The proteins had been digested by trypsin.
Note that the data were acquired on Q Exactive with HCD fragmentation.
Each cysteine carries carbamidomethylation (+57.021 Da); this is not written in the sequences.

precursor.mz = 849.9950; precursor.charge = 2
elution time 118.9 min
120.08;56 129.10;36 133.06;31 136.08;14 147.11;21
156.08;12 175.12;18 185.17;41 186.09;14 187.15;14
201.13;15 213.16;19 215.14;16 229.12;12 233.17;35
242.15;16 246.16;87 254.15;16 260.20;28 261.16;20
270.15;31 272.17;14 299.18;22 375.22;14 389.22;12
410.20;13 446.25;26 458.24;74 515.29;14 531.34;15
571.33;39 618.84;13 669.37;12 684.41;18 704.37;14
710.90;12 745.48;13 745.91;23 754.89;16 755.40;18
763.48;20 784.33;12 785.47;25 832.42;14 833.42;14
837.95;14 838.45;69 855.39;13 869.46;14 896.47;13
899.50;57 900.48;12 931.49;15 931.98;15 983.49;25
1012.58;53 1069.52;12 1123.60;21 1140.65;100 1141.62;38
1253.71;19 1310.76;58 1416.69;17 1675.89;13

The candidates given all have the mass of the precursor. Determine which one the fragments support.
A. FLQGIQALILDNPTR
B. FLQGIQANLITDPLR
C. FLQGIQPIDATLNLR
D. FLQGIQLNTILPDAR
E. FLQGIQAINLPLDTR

D; FLQGIQLNTILPDAR.

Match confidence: 99%
Annotation: 120.08 = imm F | 175.12 = y1+ | 186.09 = int QG | 187.15 = int TI-CO | 215.14 = int TI | 233.17 = a2+ | 242.15 = int LQ | 246.16 = y2+ | 261.16 = b2+ | 389.22 = b3+ | 446.25 = b4+ | 458.24 = y4+ | 571.33 = y5+ | 618.84 = y11-NH3++ | 669.37 = b6-H2O+ | 684.41 = y6+ | 710.90 = y13-H2O++ | 785.47 = y7+ | 899.50 = y8+ | 1012.58 = y9+ | 1123.60 = y10-NH3+ | 1140.65 = y10+ | 1253.71 = y11+ | 1310.76 = y12+